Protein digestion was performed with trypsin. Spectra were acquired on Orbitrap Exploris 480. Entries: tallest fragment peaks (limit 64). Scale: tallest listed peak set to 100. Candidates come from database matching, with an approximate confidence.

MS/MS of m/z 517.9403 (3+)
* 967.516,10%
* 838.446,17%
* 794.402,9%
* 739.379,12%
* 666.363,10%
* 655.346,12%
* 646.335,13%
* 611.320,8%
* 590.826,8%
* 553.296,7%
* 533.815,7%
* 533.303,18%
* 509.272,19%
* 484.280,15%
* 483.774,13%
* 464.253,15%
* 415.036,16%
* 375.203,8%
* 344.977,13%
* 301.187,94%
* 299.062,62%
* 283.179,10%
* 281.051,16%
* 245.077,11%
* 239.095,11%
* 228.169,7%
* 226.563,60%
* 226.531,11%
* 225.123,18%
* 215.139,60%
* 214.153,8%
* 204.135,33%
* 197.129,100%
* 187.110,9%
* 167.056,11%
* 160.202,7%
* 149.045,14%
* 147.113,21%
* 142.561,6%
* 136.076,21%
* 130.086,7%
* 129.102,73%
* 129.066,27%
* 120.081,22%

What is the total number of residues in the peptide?
13 residues in total.

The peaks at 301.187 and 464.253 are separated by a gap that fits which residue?
The step is 163.066; tyrosine (Y) has residue mass 163.063 and matches it.

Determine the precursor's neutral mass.
That works out to 1550.799 Da: (m/z − 1.00728) × 3.

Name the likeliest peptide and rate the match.
EIEDVKVQFYPGK (prob. 99%)

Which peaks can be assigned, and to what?
mz,ion
120.08,imm. F
129.10,y1-H2O
130.09,y1-NH3
136.08,imm. Y
147.11,y1
187.11,y2-NH3
204.14,y2
215.14,a2
225.12,b2-H2O
228.17,internal VK
245.08,internal ED
283.18,y3-H2O
301.19,y3
375.20,internal VQF
464.25,y4
483.77,y8^2
484.28,y8^2 M+1
590.83,y10^2
611.32,y5
646.34,y11-H2O^2
655.35,y11^2
739.38,y6
838.45,y7

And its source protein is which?
Probable 2,3-bisphosphoglycerate-independent phosphoglycerate mutase (apgM, A0A1M7T5P0), residues 147 to 159.

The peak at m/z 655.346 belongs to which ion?
mz=655.346; ion=y11^2; description=the last 11 residues (EDVKVQFYPGK), charge 2+